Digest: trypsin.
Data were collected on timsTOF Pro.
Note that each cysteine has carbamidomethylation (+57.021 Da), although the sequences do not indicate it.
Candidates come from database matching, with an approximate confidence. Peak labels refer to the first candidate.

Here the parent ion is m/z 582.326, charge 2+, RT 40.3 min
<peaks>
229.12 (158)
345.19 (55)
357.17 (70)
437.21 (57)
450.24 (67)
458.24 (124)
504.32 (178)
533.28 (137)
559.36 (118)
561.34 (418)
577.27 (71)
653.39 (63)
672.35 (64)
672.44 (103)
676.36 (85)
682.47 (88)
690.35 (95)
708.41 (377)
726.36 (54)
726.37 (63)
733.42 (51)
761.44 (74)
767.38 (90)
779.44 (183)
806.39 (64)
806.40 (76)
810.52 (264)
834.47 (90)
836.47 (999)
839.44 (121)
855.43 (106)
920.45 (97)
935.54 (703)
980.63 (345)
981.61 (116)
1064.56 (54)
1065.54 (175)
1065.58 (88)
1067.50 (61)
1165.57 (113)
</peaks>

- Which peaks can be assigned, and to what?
  y4 = 504.32; y5 +G = 561.34; y6 +F = 708.41; y7 +A = 779.44; y8 +G = 836.47; y9 +V = 935.54; b2 +VE = 229.12

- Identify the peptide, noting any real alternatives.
  1) VEVGAFGPFIK 99%

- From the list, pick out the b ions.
  b2.

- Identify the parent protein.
  Aerobic-type carbon monoxide dehydrogenase, large subunit CoxL (CCNA_00021, A0A0H3C4A2), residues 47 to 57.

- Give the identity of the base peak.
  The m/z 836.47 peak is y8, meaning the last 8 residues (GAFGPFIK), charge 1+.